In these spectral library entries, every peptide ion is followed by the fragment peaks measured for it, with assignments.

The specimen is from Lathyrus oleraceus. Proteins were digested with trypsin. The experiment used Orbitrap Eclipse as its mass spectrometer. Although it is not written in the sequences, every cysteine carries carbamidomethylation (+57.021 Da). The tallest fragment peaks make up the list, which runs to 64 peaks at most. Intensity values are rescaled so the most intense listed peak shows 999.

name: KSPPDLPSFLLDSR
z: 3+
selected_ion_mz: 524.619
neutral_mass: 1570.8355
mz_array: [120.080,129.102,136.075,157.097,158.092,167.081,171.149,173.128,175.119,185.092,199.180,207.112,213.087,216.134,233.165,245.124,261.159,262.151,310.140,314.150,326.171,332.160,377.178,395.229,397.171,423.224,445.244,459.267,462.252,467.753,490.262,506.296,507.267,510.255,545.287,572.351,589.298,603.346,607.307,610.355,620.343,621.330,638.351,669.856,678.862,693.863,694.362,740.400,750.414,754.377,804.424,819.435,822.435,837.446,847.432,848.463,849.462,850.477,901.456,916.488,934.498,951.491,969.503,1082.586]
intensity_array: [599,179,102,104,35,58,44,44,112,116,45,33,61,36,81,43,33,999,262,54,85,66,384,57,59,210,36,56,66,197,737,187,54,103,53,83,52,603,58,44,175,112,643,72,34,34,83,36,439,44,257,56,214,662,143,55,137,41,42,139,337,69,282,58]
label: ["F immonium",null,null,"b3^2","y1-NH3","int(SP-H2O)",null,null,"y1","int(SP)",null,null,"int(PD)","b2","int(FL-CO)","y2-NH3","int(FL)","y2","int(PPD)","int(PSF-H2O)","int(PDL)","int(PSF)","y3",null,"int(SPPD)","int(PPDL)","int(LPSF)",null,null,"y8^2","y4",null,null,"int(PDLPS)",null,null,null,"y5","int(PPDLPS)","a6","b6-H2O","b6-NH3","b6","y12-H2O^2","y12^2",null,null,null,"y6",null,"b8-H2O","y7-H2O","b8","y7",null,null,null,null,null,"y8-H2O","y8","b9-H2O","b9","b10"]
How sure: 99%

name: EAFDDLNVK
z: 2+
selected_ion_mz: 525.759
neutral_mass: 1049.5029
mz_array: [84.044,84.081,86.096,102.055,120.081,129.102,130.086,133.061,136.076,147.113,155.081,173.092,175.119,183.077,186.124,191.118,201.087,201.123,214.119,217.097,219.149,228.134,231.062,235.108,246.182,263.103,302.151,327.203,329.194,330.145,343.161,343.199,344.146,360.119,360.224,378.130,399.167,416.714,425.719,440.177,442.230,445.174,458.189,463.219,473.309,491.214,529.262,542.192,557.257,560.200,571.308,588.335,605.256,644.317,645.318,685.351,686.332,703.362,704.327,713.346,804.421,832.418,850.429,921.465]
intensity_array: [54,40,53,40,999,55,51,16,22,104,174,224,12,112,22,47,59,16,12,35,36,34,11,44,84,94,19,11,12,27,41,38,27,25,132,91,34,21,67,13,15,22,70,12,172,12,15,15,41,49,16,322,29,18,19,53,28,616,25,19,52,19,275,35]
label: ["E-H2O immonium","K-NH3 immonium","L/I immonium","a1","F immonium","y1-H2O","y1-NH3",null,null,"y1",null,"a2",null,"b2-H2O","int(NV-CO)",null,"b2",null,"int(NV)",null,null,"int(LN)","int(DD)","int(FD-CO)","y2","int(FD)",null,"int(LNV)",null,"b3-H2O","int(DLN)","y3-NH3","int(DDL)",null,"y3","int(FDD)",null,"y7-H2O^2","y7^2",null,"int(DLNV)","b4-H2O","int(DDLN)",null,"y4","int(FDDL)",null,null,null,"b5-H2O","y5-NH3","y5",null,null,null,"y6-H2O","y6-NH3","y6",null,null,null,"y7-H2O","y7","y8"]
How sure: 99%

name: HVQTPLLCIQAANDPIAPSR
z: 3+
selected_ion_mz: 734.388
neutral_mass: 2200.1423
mz_array: [120.081,129.102,133.043,136.075,173.128,175.119,183.149,199.071,204.134,217.134,242.113,244.166,245.129,246.127,270.109,284.125,317.219,320.694,332.162,359.205,371.157,389.169,395.235,406.150,411.189,429.747,430.240,466.241,470.226,475.250,486.291,499.215,631.342,640.379,665.332,676.379,682.331,682.831,716.327,717.344,725.380,742.366,746.417,755.404,789.463,813.524,848.406,858.483,869.447,927.562,940.489,949.494,953.472,954.472,955.464,994.506,1011.524,1026.638,1062.581,1121.504,1122.540,1139.580,1267.599,1364.651]
intensity_array: [129,135,127,103,134,90,95,94,93,105,145,222,100,117,124,85,92,96,139,407,824,116,99,91,171,143,218,157,370,99,94,86,151,999,87,298,393,684,167,131,154,259,214,161,476,125,162,268,353,262,438,547,387,422,117,86,481,109,234,114,153,269,143,166]
label: [null,null,"C(cam) immonium",null,null,"y1",null,null,null,null,null,null,null,null,null,null,null,"y6^2",null,"y3",null,null,"b7^2",null,null,null,"y4","b4",null,"b8^2",null,null,"b11^2","y6",null,"b6",null,null,null,null,null,null,null,"y7","b7",null,null,null,"y8",null,"y9","b8",null,null,null,"y10-NH3","y10",null,"b9",null,null,"y11",null,null]
How sure: 99%

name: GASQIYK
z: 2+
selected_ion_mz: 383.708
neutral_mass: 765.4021
mz_array: [70.029,70.065,83.060,84.044,84.081,86.096,101.071,105.066,120.081,129.066,129.102,130.086,131.081,136.076,141.066,143.081,147.113,159.076,170.092,171.076,175.119,181.061,188.103,196.144,197.129,198.087,199.071,214.155,215.114,216.098,224.140,226.082,242.150,249.160,267.158,269.125,277.155,284.161,287.647,288.162,292.166,293.151,294.146,302.160,309.120,310.176,311.170,312.155,316.159,326.146,329.182,366.190,394.209,422.204,423.260,492.245,533.308,534.292,551.318,585.298,620.340,621.324,638.350,648.334]
intensity_array: [22,23,22,52,277,83,999,133,22,230,347,322,33,210,23,36,461,33,22,24,28,119,26,30,37,92,68,41,61,817,32,24,27,115,23,21,41,29,160,22,102,29,25,32,35,804,73,37,27,62,315,21,24,36,306,23,48,214,73,21,21,29,456,46]
label: [null,null,null,"Q-NH3 immonium","K-NH3 immonium","L/I immonium","a2",null,null,"b2","y1-H2O","y1-NH3","int(AS-CO)","Y immonium","int(AS-H2O)",null,"y1","int(AS)",null,null,null,null,"a3",null,null,"b3-H2O",null,"int(QI-CO)",null,"b3",null,null,"int(QI)","int(IY-CO)",null,null,"int(IY)",null,null,null,"y2-H2O","y2-NH3",null,null,null,"y2","int(SQI-H2O)",null,null,"b4-H2O","int(SQI)",null,null,null,"y3","int(SQIY)","y4-H2O","y4-NH3","y4",null,"y5-H2O","y5-NH3","y5",null]
How sure: 99%

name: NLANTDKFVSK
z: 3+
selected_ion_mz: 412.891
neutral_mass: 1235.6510
mz_array: [86.096,87.055,120.080,129.102,130.086,131.081,136.075,141.066,141.102,143.118,147.113,155.118,159.076,159.112,169.060,173.128,175.119,183.113,185.071,186.087,187.108,199.108,200.139,201.123,215.081,215.103,216.135,219.150,227.103,232.140,234.145,237.124,240.135,247.107,257.197,265.118,275.208,288.203,315.204,333.214,338.183,360.105,366.526,378.204,381.861,401.541,438.245,460.747,461.239,469.752,480.283,505.266,515.319,517.325,523.297,524.250,525.243,597.324,604.307,608.379,723.403,824.451,832.433,875.485]
intensity_array: [306,74,623,999,331,199,346,100,137,230,392,155,237,81,118,320,282,246,97,88,85,129,504,113,265,100,136,79,75,121,524,74,76,90,94,334,74,102,98,235,211,86,98,180,77,92,98,88,121,229,269,208,113,89,83,73,127,83,80,113,141,164,153,177]
label: ["L/I immonium","a1","F immonium","y1-H2O","y1-NH3",null,null,null,null,null,"y1",null,null,null,null,null,null,null,null,null,null,null,"a2",null,null,null,"y2-H2O",null,null,null,"y2",null,null,null,null,null,null,null,"y3-H2O","y3",null,null,null,null,null,null,null,"y8-H2O^2","y8-NH3^2","y8^2","y4","y9^2",null,null,null,null,null,null,null,"y5","y6","y7",null,null]
How sure: 99%